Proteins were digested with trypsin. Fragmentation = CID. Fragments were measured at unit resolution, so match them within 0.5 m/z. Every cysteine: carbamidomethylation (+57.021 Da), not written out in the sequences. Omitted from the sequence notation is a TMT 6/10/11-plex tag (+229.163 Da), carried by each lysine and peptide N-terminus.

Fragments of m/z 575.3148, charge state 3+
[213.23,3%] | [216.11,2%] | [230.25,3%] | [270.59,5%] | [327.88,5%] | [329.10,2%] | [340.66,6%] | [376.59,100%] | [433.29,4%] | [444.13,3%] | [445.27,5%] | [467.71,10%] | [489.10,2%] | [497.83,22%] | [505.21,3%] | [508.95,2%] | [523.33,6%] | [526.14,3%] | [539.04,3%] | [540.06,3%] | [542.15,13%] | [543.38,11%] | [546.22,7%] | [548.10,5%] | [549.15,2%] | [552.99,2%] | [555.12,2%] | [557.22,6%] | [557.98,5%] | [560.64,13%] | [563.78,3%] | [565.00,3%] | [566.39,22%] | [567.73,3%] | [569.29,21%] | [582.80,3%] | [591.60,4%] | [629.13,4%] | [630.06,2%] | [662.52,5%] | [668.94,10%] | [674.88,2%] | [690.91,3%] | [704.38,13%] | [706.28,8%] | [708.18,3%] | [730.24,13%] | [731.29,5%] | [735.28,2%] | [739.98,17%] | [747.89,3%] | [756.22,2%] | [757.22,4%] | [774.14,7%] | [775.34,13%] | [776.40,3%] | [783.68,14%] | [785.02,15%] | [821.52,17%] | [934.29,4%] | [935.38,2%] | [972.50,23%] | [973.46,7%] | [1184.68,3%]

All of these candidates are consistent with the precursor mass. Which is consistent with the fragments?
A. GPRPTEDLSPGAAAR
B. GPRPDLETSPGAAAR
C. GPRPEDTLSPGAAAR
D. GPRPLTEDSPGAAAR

The answer is B, GPRPDLETSPGAAAR.

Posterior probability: 99%
What each peak is:
- 376.59: b5++
- 972.50: y10
- 497.83: b7++
- 569.29: precursor-H2O+++
- 739.98: b13++
- 730.24: y8
- 704.38: b12++
- 542.15: y6
- 775.34: b14++
- 668.94: b11++
- 973.46: y10 isotope
- 731.29: y8 isotope
- 445.27: y5
- 629.13: y7
- 1184.68: y12
- 735.28: b5-NH3
- 630.06: y7 isotope